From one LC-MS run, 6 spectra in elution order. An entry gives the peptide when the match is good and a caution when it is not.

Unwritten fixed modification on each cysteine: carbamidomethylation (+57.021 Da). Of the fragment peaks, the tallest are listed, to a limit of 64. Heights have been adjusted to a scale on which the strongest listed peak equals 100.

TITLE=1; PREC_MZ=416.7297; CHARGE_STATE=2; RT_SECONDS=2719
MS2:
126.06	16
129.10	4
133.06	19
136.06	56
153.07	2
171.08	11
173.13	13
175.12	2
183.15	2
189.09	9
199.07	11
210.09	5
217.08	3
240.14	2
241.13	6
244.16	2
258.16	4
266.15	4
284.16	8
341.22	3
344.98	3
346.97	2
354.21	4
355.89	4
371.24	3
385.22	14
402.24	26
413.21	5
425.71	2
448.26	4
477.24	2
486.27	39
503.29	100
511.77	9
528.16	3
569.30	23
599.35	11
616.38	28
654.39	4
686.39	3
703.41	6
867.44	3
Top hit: no reliable match
Neutral mass: 831.445 Da

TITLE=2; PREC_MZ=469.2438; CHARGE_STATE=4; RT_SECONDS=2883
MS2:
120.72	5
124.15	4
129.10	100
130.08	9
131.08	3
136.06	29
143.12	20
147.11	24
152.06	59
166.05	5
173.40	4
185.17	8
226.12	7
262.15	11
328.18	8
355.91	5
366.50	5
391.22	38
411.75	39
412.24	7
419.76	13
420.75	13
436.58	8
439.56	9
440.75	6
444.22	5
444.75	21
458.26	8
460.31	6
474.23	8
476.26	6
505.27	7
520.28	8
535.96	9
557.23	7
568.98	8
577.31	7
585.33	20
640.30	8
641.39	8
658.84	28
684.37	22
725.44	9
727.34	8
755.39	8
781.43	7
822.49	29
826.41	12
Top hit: no confident match
Neutral mass: 1872.946 Da

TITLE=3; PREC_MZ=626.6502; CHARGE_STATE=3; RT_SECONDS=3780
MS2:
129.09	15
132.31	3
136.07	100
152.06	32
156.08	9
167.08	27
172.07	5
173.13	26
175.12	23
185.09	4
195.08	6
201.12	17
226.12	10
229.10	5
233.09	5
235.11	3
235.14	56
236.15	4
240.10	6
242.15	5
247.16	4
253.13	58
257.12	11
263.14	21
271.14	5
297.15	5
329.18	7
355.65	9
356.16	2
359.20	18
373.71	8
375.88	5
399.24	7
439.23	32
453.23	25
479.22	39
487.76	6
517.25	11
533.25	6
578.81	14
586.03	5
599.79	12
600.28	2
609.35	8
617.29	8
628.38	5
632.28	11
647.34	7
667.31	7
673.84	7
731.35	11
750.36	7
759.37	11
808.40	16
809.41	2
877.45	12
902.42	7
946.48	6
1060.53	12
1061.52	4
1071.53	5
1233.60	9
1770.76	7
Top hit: unidentified
Neutral mass: 1876.929 Da

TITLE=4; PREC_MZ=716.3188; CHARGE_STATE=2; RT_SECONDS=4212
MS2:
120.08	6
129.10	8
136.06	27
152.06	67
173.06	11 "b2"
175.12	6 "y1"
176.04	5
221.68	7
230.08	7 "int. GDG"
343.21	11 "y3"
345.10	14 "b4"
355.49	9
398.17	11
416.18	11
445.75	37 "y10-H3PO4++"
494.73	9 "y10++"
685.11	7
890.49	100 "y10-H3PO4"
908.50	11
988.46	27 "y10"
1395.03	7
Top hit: DGDGVPGGGPLS[+79.9663]PAR
Chance of being right: 0.85
Modifications: phosphorylation on S12; Error: +2.7 ppm; Neutral mass: 1430.623 Da; Residues whose order the peaks leave open: D1-G2, D3-G4, P6-S12, P13-A14

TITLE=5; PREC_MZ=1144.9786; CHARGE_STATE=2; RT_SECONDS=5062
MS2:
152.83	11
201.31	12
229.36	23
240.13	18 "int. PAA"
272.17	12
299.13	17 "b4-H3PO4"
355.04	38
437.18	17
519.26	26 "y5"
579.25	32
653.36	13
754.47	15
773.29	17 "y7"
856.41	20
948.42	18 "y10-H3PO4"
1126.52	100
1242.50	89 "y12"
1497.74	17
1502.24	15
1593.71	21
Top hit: AASS[+79.9663]PSNPAALPVASDSS[+79.9663]PMGSK
Chance of being right: 0.40
Runners-up: AAS[+79.9663]SPSNPAALPVASDSS[+79.9663]PMGSK (0.10); AASS[+79.9663]PSNPAALPVASDS[+79.9663]SPMGSK (0.05)
Positional isomers that this scan does not fully resolve.
Neutral mass: 2287.943 Da

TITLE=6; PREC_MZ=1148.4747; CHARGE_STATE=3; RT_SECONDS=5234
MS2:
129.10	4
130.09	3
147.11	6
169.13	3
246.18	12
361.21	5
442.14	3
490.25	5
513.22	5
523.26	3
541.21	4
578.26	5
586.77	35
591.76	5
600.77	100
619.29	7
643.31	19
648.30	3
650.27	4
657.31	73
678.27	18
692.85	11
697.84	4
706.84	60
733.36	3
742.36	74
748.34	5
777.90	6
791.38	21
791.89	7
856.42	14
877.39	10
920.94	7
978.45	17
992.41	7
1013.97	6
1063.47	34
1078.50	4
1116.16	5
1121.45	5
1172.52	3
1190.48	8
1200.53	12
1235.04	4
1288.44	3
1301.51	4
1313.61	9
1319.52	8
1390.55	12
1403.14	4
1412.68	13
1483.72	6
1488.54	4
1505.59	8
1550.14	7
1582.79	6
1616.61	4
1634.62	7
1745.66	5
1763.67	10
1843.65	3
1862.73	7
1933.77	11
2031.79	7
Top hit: unassigned
Neutral mass: 3442.402 Da

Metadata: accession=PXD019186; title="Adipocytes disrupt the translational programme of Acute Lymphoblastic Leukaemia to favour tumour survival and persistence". Sample origin: Homo sapiens. Recorded for this sample: strain: Nalm-6; material: leukaemia cells isolated from co-culture; health: acute lymphoblastic leukaemia; medium: RPMI 1640 with 10% FBS; extract: phosphopeptides (TiO2 enrichment). The enzyme used for digestion was trypsin. Instrument = Q Exactive.